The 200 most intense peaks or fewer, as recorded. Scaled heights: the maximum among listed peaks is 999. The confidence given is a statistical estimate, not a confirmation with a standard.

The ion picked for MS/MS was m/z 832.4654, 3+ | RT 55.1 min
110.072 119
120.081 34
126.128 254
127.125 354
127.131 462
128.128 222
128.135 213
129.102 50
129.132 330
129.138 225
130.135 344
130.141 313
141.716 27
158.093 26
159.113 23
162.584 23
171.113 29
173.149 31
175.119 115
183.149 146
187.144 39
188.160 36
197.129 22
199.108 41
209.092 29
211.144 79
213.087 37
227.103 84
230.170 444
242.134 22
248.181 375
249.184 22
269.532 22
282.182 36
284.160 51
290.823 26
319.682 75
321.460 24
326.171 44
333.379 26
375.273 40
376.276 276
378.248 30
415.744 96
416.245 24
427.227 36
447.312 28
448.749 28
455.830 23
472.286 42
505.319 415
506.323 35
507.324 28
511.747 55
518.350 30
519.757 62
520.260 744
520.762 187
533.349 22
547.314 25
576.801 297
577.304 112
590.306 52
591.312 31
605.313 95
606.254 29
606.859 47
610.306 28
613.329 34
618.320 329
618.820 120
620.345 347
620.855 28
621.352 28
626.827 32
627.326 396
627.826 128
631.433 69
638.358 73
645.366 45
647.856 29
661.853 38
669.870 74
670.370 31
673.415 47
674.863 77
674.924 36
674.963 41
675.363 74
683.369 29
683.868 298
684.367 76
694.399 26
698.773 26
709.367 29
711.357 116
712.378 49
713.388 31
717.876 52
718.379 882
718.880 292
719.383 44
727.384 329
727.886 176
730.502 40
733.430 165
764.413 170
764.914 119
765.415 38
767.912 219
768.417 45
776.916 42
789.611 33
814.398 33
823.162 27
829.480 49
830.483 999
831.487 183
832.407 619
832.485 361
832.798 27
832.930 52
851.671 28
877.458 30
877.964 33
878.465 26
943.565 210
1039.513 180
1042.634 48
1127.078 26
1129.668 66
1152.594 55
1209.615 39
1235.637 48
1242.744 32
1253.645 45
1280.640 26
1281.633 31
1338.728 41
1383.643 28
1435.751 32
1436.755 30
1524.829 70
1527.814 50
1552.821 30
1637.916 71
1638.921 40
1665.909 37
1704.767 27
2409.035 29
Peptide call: [TMT6plex]-HRDTNADITLSVLPIDEK[TMT6plex] 0.99
PTMs: a TMT 6/10/11-plex tag on the N-terminus and a TMT 6/10/11-plex tag on K18
Monoisotopic mass: 2494.3797 Da
Mass error: -2.1 ppm
Explained intensity: 72%
Bond coverage: 13 of 17
Taxon: Synechococcus elongatus
Observed mass: 2494.374 Da
Matched peaks: 110.072 is imm. H, 126.128 is reporter ion, 127.125 is reporter ion, 127.131 is reporter ion, 128.128 is reporter ion, 128.135 is reporter ion, 129.132 is reporter ion, 129.138 is reporter ion, 130.135 is reporter ion, 130.141 is reporter ion, 183.149 is int LP-CO, 211.144 is int LP, 230.170 is whole tag, 319.682 is b3 2+, 326.171 is int PID, 376.276 is y1, 415.744 is y5 2+, 416.245 is y5 2+ M+1, 427.227 is b5 2+, 472.286 is y6 2+, 505.319 is y2, 506.323 is y2 M+1, 511.747 is b7-NH3 2+, 520.260 is b7 2+, 520.762 is b7 2+ M+1, 576.801 is b8 2+, 577.304 is b8 2+ M+1, 618.320 is b9-H2O 2+, 618.820 is b9-H2O 2+ M+1, 620.345 is y3, 621.352 is y3 M+1, 627.326 is b9 2+, 627.826 is b9 2+ M+1, 638.358 is b3, 674.863 is b10-H2O 2+, 675.363 is b10-H2O 2+ M+1, 683.868 is b10 2+, 684.367 is b10 2+ M+1, 718.379 is b11-H2O 2+, 718.880 is b11-H2O 2+ M+1, 719.383 is b11-H2O 2+ M+2, 727.384 is b11 2+, 727.886 is b11 2+ M+1, 733.430 is y4, 767.912 is b12-H2O 2+, 768.417 is b12-H2O 2+ M+1, 776.916 is b12 2+, 830.483 is y5, 831.487 is y5 M+1, 943.565 is y6, 1039.513 is b7, 1042.634 is y7, 1129.668 is y8, 1152.594 is b8, 1235.637 is b9-H2O, 1242.744 is y9, 1253.645 is b9, 1435.751 is b11-H2O, 1436.755 is b11-H2O M+1, 1524.829 is a12, 1552.821 is b12, 1637.916 is a13, 1638.921 is a13 M+1, 1665.909 is b13

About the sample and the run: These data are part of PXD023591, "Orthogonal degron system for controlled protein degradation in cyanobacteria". The sample was sourced from Synechococcus elongatus PCC 7942 = FACHB-805. The sample: strain: PCC 7942; method: TMT labelling, nanoLC-MS/MS Q Exactive HF-X, HCD DDA; mixed conditions: uninduced, 2 h induced, 4 h induced degron system (3 replicates each). The sample was digested using trypsin.